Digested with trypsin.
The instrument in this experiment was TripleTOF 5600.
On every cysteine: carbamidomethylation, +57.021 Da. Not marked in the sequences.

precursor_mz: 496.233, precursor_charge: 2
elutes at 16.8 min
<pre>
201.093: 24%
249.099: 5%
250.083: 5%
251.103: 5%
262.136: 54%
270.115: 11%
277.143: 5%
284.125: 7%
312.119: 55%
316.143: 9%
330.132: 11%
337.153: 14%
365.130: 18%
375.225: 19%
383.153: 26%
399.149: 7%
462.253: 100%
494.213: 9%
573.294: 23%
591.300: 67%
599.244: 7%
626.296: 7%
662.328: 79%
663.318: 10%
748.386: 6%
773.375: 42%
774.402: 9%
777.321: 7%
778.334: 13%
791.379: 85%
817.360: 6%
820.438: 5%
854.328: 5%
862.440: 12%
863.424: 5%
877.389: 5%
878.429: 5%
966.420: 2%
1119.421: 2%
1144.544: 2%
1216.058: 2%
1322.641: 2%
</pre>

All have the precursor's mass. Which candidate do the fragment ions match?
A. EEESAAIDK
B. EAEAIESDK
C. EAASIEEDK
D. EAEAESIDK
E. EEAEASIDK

The answer is D, EAEAESIDK.

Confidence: 99%
Ion assignments: y2 (262.136), y3 (375.225), y4 (462.253), y5 (591.300), y6 (662.328), y7 (791.379), b3 (330.132), y5-18 (573.294), y7-18 (773.375), b3-18 (312.119), b4-18 (383.153)